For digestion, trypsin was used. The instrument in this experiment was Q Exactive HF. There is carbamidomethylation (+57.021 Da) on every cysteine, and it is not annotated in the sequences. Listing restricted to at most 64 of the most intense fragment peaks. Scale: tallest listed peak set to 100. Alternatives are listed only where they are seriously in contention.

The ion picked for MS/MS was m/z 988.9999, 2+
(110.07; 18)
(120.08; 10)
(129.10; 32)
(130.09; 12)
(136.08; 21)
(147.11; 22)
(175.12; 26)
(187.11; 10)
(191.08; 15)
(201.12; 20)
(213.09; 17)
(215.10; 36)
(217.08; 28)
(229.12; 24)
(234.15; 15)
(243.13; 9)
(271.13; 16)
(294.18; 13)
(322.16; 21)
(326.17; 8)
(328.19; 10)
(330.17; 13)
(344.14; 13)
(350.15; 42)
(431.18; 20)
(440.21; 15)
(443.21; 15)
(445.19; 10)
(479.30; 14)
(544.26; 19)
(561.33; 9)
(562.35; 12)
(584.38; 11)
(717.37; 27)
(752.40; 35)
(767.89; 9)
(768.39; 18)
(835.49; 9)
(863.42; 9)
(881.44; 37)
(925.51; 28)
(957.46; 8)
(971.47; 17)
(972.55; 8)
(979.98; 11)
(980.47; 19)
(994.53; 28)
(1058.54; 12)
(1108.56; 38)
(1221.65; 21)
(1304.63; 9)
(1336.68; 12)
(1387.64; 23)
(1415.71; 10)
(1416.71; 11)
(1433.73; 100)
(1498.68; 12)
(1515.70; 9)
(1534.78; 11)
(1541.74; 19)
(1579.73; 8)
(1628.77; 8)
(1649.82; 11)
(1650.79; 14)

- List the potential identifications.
  * VDIDTPDINIEGSEGKFK	99%

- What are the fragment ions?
  imm(F)	120.08
y1-H2O+	129.10
y1-NH3+	130.09
y1+	147.11
a2+	187.11
int DI-CO	201.12
int PD	213.09
b2+	215.10
int DT	217.08
int DI	229.12
int IE	243.13
y2+	294.18
int PDI	326.17
b3+	328.19
int IDT	330.17
int DID	344.14
int PDIN	440.21
b4+	443.21
int DIDT	445.19
y4+	479.30
b5+	544.26
y13++	717.37
y7+	752.40
y14++	767.89
y8-H2O+	863.42
y8+	881.44
prec-H2O++	979.98
prec-NH3++	980.47
y9+	994.53
y10+	1108.56
y11+	1221.65
y12+	1336.68
y13-H2O+	1415.71
y13-NH3+	1416.71
y13+	1433.73
b14+	1498.68
y14+	1534.78
y15+	1649.82

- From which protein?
  Neuroblast differentiation-associated protein AHNAK (AHNAK, Q09666), residues 3712 to 3729.

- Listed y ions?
  y1, y2, y4, y7, y8, y9, y10, y11, y12, y13, y14 and y15.